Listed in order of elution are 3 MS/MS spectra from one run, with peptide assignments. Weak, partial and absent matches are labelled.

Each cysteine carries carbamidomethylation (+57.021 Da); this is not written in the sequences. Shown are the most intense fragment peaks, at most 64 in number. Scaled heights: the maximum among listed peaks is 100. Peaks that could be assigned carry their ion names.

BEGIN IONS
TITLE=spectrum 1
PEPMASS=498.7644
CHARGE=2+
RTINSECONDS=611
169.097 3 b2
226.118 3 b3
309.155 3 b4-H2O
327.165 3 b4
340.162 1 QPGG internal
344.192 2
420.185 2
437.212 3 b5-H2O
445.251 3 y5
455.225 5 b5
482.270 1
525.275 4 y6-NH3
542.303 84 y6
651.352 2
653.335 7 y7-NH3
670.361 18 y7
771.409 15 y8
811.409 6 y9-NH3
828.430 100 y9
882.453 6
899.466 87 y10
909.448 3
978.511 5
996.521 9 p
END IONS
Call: PAGTQPGGVGR 99%
Monoisotopic mass: 995.5148 Da
Intensity explained: 94%
Bonds covered: 6 of 10
Measured neutral mass: 995.514 Da
Cleavage: one end was not made by the enzyme

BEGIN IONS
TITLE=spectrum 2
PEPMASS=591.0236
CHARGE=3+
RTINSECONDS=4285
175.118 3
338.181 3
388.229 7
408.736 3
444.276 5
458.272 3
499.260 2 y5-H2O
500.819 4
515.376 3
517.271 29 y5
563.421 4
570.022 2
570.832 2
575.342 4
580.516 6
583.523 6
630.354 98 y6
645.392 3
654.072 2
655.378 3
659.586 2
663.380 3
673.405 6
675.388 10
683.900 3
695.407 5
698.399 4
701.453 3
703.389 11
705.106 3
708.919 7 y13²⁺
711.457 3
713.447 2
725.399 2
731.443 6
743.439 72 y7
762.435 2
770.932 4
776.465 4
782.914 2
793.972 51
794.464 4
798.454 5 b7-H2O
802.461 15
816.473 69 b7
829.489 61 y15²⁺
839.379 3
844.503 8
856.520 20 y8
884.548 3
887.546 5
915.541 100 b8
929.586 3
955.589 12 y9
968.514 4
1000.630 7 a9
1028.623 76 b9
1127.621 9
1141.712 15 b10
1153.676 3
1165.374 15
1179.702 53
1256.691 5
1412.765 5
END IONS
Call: LQIFNLSVLIIDRLGG 70%
Measured neutral mass: 1770.049 Da

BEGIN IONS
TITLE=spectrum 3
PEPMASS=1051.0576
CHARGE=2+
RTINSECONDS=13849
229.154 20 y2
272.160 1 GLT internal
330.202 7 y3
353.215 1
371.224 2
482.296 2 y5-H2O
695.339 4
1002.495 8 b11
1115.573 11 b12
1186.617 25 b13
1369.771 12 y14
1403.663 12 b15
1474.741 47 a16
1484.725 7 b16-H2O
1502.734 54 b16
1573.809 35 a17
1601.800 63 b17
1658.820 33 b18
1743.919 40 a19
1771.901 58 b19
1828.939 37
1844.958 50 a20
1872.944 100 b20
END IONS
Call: LSSTTGNAGGRLACGVVGLTPL 90%
Monoisotopic mass: 2100.0997 Da
Intensity explained: 93%
Bonds covered: 10 of 21
Measured neutral mass: 2100.101 Da
Cleavage: one end was not made by the enzyme

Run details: Sample organism: Physcomitrium patens. The proteins were cleaved with trypsin. Which instrument? LTQ Orbitrap Velos.